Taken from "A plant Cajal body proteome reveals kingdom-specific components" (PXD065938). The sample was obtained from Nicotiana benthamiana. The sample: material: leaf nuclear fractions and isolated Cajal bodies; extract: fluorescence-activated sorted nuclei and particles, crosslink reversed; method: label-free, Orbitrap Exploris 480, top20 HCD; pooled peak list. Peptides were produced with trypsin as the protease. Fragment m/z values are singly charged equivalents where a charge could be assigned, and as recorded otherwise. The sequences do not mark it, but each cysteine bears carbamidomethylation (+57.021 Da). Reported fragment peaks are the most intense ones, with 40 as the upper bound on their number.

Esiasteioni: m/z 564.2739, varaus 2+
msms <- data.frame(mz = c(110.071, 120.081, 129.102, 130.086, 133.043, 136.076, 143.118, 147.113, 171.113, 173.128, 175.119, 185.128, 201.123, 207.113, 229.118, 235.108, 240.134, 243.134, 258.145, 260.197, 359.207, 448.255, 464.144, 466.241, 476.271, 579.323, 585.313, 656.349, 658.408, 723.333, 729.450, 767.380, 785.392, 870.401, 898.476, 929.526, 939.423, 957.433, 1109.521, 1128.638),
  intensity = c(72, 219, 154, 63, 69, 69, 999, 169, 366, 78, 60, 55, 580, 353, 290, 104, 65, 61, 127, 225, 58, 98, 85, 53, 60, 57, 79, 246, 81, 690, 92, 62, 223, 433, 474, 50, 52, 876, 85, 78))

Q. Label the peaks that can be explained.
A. 120.081 = immonium F, 129.102 = y1-H2O, 130.086 = y1-NH3, 133.043 = immonium C(cam), 143.118 = a2, 147.113 = y1, 171.113 = b2, 173.128 = internal-LS-CO, 201.123 = internal-LS, 207.113 = internal-SF-CO, 229.118 = internal-DL, 235.108 = internal-SF, 240.134 = b3-H2O, 258.145 = b3, 260.197 = y2, 464.144 = internal-CSTD, 476.271 = y4, 723.333 = y6, 870.401 = y7, 939.423 = y8-H2O, 957.433 = y8

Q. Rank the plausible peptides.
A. GLSFCSTDLK
Confidence: 99%

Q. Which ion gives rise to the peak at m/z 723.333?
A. The ion at m/z 723.333 is y6, corresponding to the last 6 residues (CSTDLK), charge 1+.

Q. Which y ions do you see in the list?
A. y1, y2, y4, y6, y7 and y8.

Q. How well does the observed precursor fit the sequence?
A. Since the calculated m/z is 564.2737, the error works out to +0.3 ppm.

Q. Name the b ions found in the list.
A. b2 and b3.